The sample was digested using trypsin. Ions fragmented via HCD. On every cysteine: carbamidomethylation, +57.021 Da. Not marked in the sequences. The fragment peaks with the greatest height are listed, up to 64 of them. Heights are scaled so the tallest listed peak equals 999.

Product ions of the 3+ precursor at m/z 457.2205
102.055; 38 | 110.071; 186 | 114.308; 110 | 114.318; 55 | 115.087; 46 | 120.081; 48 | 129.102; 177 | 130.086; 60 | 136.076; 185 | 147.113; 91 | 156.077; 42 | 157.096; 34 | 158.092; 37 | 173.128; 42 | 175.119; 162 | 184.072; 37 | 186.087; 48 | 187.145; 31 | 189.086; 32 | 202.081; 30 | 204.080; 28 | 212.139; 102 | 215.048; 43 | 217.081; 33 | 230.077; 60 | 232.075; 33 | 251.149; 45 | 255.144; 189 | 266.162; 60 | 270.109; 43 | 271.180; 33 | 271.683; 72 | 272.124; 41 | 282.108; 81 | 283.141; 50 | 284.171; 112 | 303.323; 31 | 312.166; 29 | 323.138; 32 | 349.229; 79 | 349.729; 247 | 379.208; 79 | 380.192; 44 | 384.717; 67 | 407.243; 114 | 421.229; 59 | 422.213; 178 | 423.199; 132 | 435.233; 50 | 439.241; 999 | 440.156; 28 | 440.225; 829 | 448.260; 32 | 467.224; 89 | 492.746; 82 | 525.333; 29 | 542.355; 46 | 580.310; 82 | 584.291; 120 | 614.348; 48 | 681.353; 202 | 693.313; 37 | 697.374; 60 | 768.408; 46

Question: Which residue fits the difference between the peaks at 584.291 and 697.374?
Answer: The gap amounts to 113.083; the matching residue is leucine or isoleucine (L/I) at residue mass 113.084.

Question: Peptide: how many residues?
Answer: The peptide is 12 residues long.

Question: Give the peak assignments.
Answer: 147.11 (y1 +K), 284.17 (y2 +H), 421.23 (y3 +H), 584.29 (y4 +Y), 697.37 (y5 +I), 768.41 (y6 +A), 435.23 (y7^2+ +T), 492.75 (y8^2+ +D), 230.08 (b2 +ND), 129.10 (y1-18), 130.09 (y1-17), 266.16 (y2-18), 202.08 (a2), 110.07 (immonium H), 136.08 (immonium Y)

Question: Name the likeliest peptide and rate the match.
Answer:
1. NDGVDTAIYHHK: near certain, 99%

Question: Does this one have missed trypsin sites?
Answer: None were missed.

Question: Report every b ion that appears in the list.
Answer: b2.